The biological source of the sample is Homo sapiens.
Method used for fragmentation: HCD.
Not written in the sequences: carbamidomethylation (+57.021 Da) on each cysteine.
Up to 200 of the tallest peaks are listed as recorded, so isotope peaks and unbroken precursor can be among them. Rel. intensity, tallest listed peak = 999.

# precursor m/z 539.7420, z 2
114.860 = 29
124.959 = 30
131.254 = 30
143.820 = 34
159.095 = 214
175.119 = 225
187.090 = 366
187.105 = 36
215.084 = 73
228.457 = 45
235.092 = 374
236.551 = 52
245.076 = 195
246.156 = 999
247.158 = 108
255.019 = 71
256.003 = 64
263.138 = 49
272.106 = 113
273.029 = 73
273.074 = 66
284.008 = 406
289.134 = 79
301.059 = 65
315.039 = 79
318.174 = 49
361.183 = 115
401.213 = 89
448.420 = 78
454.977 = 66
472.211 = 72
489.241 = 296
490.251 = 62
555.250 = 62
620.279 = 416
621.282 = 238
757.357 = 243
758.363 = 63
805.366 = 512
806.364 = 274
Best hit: CLGQMQDAR (0.99)
Formula: C41H71N15O15S2; Calculated monoisotopic mass: 1077.4695 Da; Intensity explained: 50%; Taxon: Homo sapiens; Observed mass: 1077.469 Da; Stretches of unproven order: C1-L2, G3-Q4
Marked peaks:
175.119  y1
246.156  y2
361.183  y3
489.241  y4
620.279  y5
805.366  y7
472.211  y4-17
247.158  y2 isotope
621.282  y5 isotope
806.364  y7 isotope